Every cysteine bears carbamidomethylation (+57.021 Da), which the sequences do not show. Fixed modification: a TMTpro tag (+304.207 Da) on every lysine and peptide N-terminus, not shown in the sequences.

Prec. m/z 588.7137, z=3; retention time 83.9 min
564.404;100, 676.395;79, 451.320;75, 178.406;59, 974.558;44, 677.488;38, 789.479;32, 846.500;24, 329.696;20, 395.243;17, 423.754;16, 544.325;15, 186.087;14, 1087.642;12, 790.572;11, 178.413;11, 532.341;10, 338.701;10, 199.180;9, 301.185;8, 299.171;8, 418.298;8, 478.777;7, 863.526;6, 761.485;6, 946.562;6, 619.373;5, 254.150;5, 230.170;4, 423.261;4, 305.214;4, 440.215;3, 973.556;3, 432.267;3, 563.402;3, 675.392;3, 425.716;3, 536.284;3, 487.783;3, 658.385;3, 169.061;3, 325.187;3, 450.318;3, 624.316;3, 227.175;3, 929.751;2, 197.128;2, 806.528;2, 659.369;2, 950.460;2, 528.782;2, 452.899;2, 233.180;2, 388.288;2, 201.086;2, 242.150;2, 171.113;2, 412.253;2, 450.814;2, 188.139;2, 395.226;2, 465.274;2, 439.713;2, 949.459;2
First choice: LNSGLGQLILK
Confidence: secure, 99%
Modifications: only the fixed ones
Mass error: +1.5 ppm
Explained intensity: 67%
Organism: Homo sapiens
Precursor neutral mass: 1763.119 Da
Order taken from the database: none
Peak labels: 171.11 int. GL; 186.09 int. GQ; 199.18 int. LI-CO; 227.18 int. LI; 242.15 int. QL; 299.17 int. LGQ; 305.21 cleaved tag; 412.25 int. LGQL; 418.30 b1; 451.32 y1; 532.34 b2; 564.40 y2; 619.37 b3; 658.39 b4-H2O; 659.37 b4-NH3; 676.40 b4; 677.49 y3; 761.49 a5; 789.48 b5; 790.57 y4; 846.50 b6; 946.56 a7; 974.56 b7; 1087.64 b8

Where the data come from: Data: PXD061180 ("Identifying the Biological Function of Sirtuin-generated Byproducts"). Organism(s): Homo sapiens. Recorded for this sample: strain: HCT116; material: cell lysate; extract: soluble fraction after 48-58 °C heat gradient; multiplexed treatments: water control, O-acetyl-ADP-ribose, ADP-ribose, nicotinamide, NAD, AMP (1 mM each). The enzyme used for digestion was trypsin. Spectra were recorded on Orbitrap Fusion Lumos using HCD fragmentation.